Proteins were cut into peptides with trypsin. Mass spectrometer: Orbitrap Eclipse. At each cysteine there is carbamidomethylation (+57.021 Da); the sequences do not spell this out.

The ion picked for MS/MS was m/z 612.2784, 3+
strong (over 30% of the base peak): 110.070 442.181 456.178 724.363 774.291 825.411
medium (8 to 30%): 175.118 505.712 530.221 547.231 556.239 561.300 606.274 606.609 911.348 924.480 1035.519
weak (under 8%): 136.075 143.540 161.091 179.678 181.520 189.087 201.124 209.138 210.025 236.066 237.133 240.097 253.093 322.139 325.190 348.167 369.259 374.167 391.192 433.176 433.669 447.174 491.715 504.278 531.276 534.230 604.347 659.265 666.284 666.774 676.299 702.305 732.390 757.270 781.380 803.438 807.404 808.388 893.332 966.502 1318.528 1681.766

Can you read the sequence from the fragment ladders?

The precursor's neutral mass is 1833.813 Da, given m/z 612.2784 and charge 3+.

The y-ion series, read from the C-terminus, with a start of 19.018 (water plus a proton):
y1 175.118: +156.100 = R
y3 391.192: +216.074 = tentatively D + T, or E + S, order unknown
y4 504.278: +113.086 = L/I
y5 561.300: +57.022 = G
y6 724.363: +163.063 = Y
y7 825.411: +101.048 = T
y8 924.480: +99.069 = V
Subtract the last y ion from the whole peptide (MH+): 910.34 = an open gap

b series | from N-terminus | start H+ (1.007):
b ion 530.221: +529.214 = an open gap
b ion 659.265: +129.044 = E
b ion 774.291: +115.026 = D
b ion 911.348: +137.057 = H

These singly charged ions give only part of the sequence: <529.214>EDHVTYGL<216.074>R. L = Leu or Ile.

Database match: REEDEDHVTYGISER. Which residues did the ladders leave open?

529.214 = REED (calculated 529.213)
216.074 = SE (calculated 216.075)
Peptide mass: 1833.813 Da (calculated).

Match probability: 99%
Peak labels:
175.118 y1
391.192 y3
504.278 y4
561.300 y5
724.363 y6
825.411 y7
924.480 y8
531.276 y9 2+
530.221 b4
659.265 b5
774.291 b6
911.348 b7
456.178 b7 2+
505.712 b8 2+
556.239 b9 2+
666.284 b11 2+
374.167 y3-NH3
807.404 y7-H2O
808.388 y7-NH3
702.305 y12-NH3 2+
757.270 b6-NH3
893.332 b7-H2O
447.174 b7-H2O 2+
547.231 b9-H2O 2+
606.274 precursor-H2O 3+
606.609 precursor-NH3 3+
201.124 int. VT
209.138 int. HV-CO
237.133 int. HV
253.093 int. DH
322.139 int. TYG
110.070 imm(H)
136.075 imm(Y)